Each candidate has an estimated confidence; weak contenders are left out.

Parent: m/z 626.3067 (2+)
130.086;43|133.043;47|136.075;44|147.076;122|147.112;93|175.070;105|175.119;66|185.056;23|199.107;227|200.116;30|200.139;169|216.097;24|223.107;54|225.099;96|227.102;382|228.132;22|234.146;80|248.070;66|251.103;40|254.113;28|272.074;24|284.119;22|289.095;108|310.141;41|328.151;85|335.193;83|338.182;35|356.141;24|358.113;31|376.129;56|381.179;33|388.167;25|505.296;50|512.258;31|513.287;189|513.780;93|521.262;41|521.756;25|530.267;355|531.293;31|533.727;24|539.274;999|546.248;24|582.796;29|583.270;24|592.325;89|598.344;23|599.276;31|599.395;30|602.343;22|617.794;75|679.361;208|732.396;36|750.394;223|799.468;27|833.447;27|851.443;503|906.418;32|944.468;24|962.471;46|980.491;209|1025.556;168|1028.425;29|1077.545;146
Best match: SSPETASSGLTSK
ID confidence: almost certain, 99%
Mods: none
Chemical formula: C50H86N14O23
Calculated monoisotopic mass: 1250.5990 Da
Error: -0.1 ppm
Explained intensity: 69%
Precursor neutral mass: 1250.599 Da
Marked peaks: y1-NH3 = 130.086, a2 = 147.076, y1 = 147.112, b2 = 175.070, int(PE-CO) = 199.107, int(PE) = 227.102, y2 = 234.146, b3-H2O = 254.113, int(PET-H2O) = 310.141, int(PET) = 328.151, y3 = 335.193, y5 = 505.296, y11-H2O 2+ = 530.267, y11 2+ = 539.274, y12 2+ = 582.796, y6 = 592.325, prec-NH3 2+ = 617.794, y7 = 679.361, y8-H2O = 732.396, y8 = 750.394, y9-H2O = 833.447, y9 = 851.443, y10-H2O = 962.471, y10 = 980.491, y11 = 1077.545

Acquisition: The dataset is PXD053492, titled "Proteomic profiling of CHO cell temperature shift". Origin (species): Cricetulus griseus. Experimental condition: strain: CHO-K1 (monoclonal antibody producing); material: cells; medium: SFM-II; treatment: 37 °C (no shift). Protein digestion was performed with trypsin. Spectra were recorded on Orbitrap Eclipse using HCD fragmentation.